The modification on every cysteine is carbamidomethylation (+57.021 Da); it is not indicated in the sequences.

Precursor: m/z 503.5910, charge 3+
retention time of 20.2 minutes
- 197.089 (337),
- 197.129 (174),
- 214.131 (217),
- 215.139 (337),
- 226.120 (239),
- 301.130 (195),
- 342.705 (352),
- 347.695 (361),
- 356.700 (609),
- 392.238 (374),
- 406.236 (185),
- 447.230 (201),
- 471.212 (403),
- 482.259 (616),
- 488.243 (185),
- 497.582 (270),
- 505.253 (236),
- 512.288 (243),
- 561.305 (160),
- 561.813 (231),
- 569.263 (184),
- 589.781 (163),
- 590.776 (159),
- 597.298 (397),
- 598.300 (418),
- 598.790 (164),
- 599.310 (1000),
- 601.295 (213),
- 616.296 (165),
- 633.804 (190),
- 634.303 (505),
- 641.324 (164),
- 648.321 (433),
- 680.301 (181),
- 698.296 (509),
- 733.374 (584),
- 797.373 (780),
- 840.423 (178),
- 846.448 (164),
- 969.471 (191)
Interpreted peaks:
m/z 569.263: y5
m/z 698.296: y6 +E
m/z 797.373: y7 +V
m/z 648.321: y11^2+
m/z 214.131: b2 +GR
m/z 471.212: b4 +PC
m/z 599.310: b5 +K
m/z 356.700: b6^2+ +I
m/z 406.236: b7^2+ +V
m/z 634.303: y6-64
m/z 680.301: y6-18
m/z 733.374: y7-64
m/z 347.695: b6-18^2+
m/z 482.259: prec-64^3+
m/z 497.582: prec-18^3+
Proposed sequence: GRPCKIVEM[+15.9949]STSK
Confidence in the match: secure
Runners-up: nothing close
Mods: oxidation on M9
Chemical formula: C61H109N19O21S2
Calculated mass: 1507.7487 Da
Backbone bonds with an ion: 6 of 12
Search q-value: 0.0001
Precursor neutral mass: 1507.751 Da
Residues the ladder does not order: G1-R2, P3-C4, M9-K13

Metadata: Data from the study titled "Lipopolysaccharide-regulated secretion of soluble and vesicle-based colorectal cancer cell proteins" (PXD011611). In terms of species, the sample is from Homo sapiens. Conditions of this sample: health: colorectal cancer. Enzyme used for proteolysis: trypsin. Mass spectrometer: Q Exactive. Fragmentation method: HCD.